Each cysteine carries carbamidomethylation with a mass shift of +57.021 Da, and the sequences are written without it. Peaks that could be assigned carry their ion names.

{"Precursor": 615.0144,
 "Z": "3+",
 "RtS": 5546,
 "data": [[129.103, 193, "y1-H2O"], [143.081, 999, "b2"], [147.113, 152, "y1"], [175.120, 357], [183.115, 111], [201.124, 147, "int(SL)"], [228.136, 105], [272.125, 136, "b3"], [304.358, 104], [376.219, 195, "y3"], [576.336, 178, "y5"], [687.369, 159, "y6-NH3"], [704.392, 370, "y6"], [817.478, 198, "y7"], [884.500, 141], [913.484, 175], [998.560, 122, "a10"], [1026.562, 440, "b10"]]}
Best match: AAEVSRIEGLIQSLTQK - 99%
Modifications: none; Molecular formula: C79H139N23O27; Calculated mass: 1842.0211 Da; Error: +0.2 ppm; Backbone bonds with an ion: 7 of 16; Order not shown by the fragments: V4-L10, S13-L14, T15-Q16

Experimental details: The analysed material came from Microbacterium sp. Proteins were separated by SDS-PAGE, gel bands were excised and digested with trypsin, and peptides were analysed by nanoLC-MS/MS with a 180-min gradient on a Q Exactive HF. Sample details: strain: HG3. Digestion enzyme: trypsin. The experiment used Q Exactive HF as its mass spectrometer.